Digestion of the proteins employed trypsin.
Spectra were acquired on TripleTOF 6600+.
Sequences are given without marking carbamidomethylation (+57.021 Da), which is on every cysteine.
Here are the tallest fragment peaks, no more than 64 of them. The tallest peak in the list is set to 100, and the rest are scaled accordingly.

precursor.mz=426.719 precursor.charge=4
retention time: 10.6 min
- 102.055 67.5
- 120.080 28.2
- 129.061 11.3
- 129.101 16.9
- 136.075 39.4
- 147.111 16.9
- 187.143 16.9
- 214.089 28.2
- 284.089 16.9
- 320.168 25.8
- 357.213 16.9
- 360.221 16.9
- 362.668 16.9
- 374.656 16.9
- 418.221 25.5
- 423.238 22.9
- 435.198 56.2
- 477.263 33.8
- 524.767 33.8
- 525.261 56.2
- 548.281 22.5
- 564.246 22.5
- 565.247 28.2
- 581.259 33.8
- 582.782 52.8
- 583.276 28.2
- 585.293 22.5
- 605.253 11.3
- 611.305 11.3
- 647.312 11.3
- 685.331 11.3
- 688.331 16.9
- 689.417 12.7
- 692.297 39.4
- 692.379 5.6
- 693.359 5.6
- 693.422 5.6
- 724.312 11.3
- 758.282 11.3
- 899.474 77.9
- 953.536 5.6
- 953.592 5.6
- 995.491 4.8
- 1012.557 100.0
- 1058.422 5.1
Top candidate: RYDEQLTLHYHTK (confidence 0.99)
Matched intensity: 44% | Bond coverage: 8 of 12 | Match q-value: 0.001 | Measured neutral mass: 1702.847 Da
Identified fragments: 102.055 immonium E, 129.101 y1-H2O, 136.075 immonium Y, 147.111 y1, 320.168 b2, 435.198 b3, 548.281 y4, 564.246 b4, 685.331 y5, 692.297 b5, 899.474 y7, 1012.557 y8